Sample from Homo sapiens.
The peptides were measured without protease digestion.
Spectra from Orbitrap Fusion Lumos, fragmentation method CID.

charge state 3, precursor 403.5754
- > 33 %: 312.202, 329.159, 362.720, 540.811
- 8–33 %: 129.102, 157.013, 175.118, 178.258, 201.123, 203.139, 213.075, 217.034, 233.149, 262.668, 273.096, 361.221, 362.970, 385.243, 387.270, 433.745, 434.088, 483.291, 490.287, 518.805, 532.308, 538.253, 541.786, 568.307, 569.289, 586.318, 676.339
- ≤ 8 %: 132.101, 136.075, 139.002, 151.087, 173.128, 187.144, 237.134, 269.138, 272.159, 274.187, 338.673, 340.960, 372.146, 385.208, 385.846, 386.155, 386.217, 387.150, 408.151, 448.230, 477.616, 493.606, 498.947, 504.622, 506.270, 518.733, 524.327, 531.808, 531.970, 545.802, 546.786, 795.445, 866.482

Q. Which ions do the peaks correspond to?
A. 175.118 (y_1 +R), 274.187 (y_2 +V), 387.270 (y_3 +I), 524.327 (y_4 +H), 262.668 (y_4²⁺), 312.202 (y_5²⁺ +V), 795.445 (y_7 +GD), 866.482 (y_8 +A), 433.745 (y_8²⁺), 490.287 (y_9²⁺ +L), 540.811 (y_10²⁺ +T), 586.318 (b_6), 531.808 (y_10-H2O²⁺), 568.307 (b_6-H2O), 569.289 (b_6-NH3), 532.308 (y_10-H2O²⁺+i)

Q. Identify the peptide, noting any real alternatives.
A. KTLAGDVHIVR
Reliability: confident

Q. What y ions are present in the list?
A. y1, y2, y3, y4, y5, y7, y8, y9 and y10.

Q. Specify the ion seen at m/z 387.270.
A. The m/z 387.270 peak is y_3, meaning the last 3 residues (IVR), charge 1+.